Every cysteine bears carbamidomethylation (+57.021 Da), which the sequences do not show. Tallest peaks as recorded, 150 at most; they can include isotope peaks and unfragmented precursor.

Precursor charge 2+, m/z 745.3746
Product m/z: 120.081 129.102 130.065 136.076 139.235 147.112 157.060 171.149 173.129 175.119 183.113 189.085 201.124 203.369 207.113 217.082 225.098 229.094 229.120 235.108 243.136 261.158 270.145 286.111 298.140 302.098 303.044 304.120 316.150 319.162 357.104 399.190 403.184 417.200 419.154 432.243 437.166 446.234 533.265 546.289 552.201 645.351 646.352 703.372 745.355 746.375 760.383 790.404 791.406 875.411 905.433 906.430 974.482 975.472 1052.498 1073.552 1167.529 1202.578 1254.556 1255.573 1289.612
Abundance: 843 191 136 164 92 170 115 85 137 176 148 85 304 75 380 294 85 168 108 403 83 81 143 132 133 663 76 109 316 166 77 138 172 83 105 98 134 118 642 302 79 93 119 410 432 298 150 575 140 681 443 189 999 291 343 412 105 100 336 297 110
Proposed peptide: LSSEVVDDVNLDGK, probability 99%
Molecular formula: C62H104N16O26
Monoisotopic mass: 1488.7308 Da
Intensity explained: 35%
Precursor neutral mass: 1488.735 Da
Order taken from the database: L1-S2, D12-G13
Ion assignments:
  147.112 y1
  319.162 y3
  432.243 y4
  546.289 y5
  645.351 y6
  760.383 y7
  875.411 y8
  974.482 y9
  1073.552 y10
  1202.578 y11
  1289.612 y12
  201.124 b2
  417.200 b4
  129.102 y1-H2O
  183.113 b2-H2O
  270.145 b3-H2O
  399.190 b4-H2O
  173.129 a2
  298.140 int. SEV-H2O
  316.150 int. SEV
  403.184 int. SSEV
Another precursor seems to contribute: FSSDFDSGISAAER, 2+, precursor 744.83. Ions: y1 175.119, b2 235.108, b4 437.166, y4 446.234, y5 533.265, y6 646.352, y7 703.372, y8 790.404, y9 905.433, y10 1052.498, y11 1167.529, y12 1254.556

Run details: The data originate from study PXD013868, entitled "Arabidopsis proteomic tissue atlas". The specimen is from Arabidopsis thaliana. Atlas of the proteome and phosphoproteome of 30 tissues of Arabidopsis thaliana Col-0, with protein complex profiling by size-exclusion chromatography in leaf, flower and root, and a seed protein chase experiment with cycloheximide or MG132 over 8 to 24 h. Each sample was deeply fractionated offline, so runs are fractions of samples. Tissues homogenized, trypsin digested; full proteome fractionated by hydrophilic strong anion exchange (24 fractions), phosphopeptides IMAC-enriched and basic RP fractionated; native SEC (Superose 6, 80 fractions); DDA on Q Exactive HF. Conditions of this sample: strain: Columbia-0; genotype: wild type. The sample was digested using trypsin. For these measurements the instrument was Q Exactive HF and fragmentation was done by HCD.